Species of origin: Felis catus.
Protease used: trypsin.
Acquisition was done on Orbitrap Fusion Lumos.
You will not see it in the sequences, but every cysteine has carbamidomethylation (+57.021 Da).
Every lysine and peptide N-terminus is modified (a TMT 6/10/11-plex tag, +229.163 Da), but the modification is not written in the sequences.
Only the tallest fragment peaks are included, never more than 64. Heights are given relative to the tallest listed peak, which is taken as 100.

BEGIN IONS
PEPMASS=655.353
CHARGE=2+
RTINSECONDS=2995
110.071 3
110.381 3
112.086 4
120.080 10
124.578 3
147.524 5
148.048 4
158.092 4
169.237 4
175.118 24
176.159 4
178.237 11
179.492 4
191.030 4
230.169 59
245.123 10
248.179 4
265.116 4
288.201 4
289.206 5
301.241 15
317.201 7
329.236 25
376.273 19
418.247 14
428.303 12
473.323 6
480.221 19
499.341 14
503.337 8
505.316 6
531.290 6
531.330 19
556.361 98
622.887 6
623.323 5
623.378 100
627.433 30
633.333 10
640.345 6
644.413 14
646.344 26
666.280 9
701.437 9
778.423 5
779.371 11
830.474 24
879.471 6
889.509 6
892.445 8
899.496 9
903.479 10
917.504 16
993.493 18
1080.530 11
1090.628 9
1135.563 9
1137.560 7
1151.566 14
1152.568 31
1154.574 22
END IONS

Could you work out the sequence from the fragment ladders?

The precursor m/z of 655.353 at charge 2+ translates to a neutral mass of 1308.691 Da.

Starting from water plus a proton (19.018), the y series reads from the C-terminus:
y1 175.118: +156.100 = R
y? 480.221: +305.103 = a gap (residues unknown)
y? 666.280: +186.059 = a gap consistent with A + D, or E + G
y? 779.371: +113.091 = L/I
y? 892.445: +113.074 = L/I
y? 993.493: +101.048 = T
From the last y ion up to MH+: 316.21 = S with the terminal +229.16

b series from the N-terminal end, starting value H+ (1.007):
b1 317.201: +316.194 = S with the terminal +229.16
b2 418.247: +101.046 = T
b3 531.330: +113.083 = L/I
b4 644.413: +113.083 = L/I
b5 701.437: +57.024 = G
b6 830.474: +129.037 = E
b7 917.504: +87.030 = S
b9 1135.563: +218.059 = a gap consistent with A + M(+15.99), or M + S
From: last b ion; to: whole peptide (MH+ - H2O); difference: 156.13 = R

These singly charged ions give only part of the sequence: STLLGES<gap 218.059>R. Mass does not tell L from I, so L stands for either.

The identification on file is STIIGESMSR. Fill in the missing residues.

MS accounts for the 218.059 gap (calc. 218.073).
Total: 1308.691 Da calculated, 1308.691 Da from the precursor.

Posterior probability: 99%
Explained peaks: 230.169: tag ion; 646.344: precursor-H2O²⁺; 830.474: b6; 175.118: y1; 480.221: y4; 531.330: b3; 993.493: y9; 917.504: b7; 644.413: b4; 418.247: b2; 779.371: y7; 245.123: y2-NH3; 899.496: b7-H2O; 701.437: b5; 1135.563: b9; 666.280: y6; 503.337: a3; 892.445: y8; 317.201: b1; 889.509: a7; 289.206: a1; 158.092: y1-NH3; 112.086: Imm-R-NH3